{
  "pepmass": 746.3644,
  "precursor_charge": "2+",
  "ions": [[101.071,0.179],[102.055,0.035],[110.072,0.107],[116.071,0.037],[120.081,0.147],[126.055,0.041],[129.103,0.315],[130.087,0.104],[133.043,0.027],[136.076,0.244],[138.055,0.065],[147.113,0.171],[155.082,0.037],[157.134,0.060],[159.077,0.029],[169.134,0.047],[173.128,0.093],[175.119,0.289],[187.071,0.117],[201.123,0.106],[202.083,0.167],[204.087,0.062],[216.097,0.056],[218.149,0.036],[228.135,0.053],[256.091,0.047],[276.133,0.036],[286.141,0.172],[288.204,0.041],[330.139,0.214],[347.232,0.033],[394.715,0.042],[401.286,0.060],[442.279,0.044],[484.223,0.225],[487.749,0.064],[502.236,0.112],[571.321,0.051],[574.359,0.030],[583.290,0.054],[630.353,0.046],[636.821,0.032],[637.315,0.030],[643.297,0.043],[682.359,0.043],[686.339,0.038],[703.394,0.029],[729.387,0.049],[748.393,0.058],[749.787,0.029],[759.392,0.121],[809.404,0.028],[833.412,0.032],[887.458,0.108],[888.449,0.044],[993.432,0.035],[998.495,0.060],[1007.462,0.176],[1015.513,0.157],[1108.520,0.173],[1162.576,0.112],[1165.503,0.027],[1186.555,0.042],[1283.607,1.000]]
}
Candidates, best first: {"SNQFQQENDLLR": "99%"}
Modifications: none
Chemical formula: C62H98N20O23
Calculated monoisotopic mass: 1490.7114 Da
Explained intensity: 28%
Bond coverage: 9 of 11
Protein match: Flagellar attachment zone protein 1 (FAZ1, Q585H6)
Residues: 909-920
Organism: Trypanosoma brucei
Order taken from the database: S1-N2, N8-D9
What each peak is: 101.07 -> immonium Q | 102.06 -> immonium E | 120.08 -> immonium F | 175.12 -> y1 | 202.08 -> b2 | 288.20 -> y2 | 330.14 -> b3 | 401.29 -> y3 | 630.35 -> y5 | 636.82 -> y10-H2O^2+ | 637.32 -> y10-NH3^2+ | 759.39 -> y6 | 887.46 -> y7 | 998.50 -> y8-NH3 | 1015.51 -> y8 | 1162.58 -> y9

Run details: Derived from Trypanosoma brucei. Proteins were cut into peptides with trypsin. Spectrometer: Q Exactive. The software merged each recognised isotope cluster into one peak at charge 1.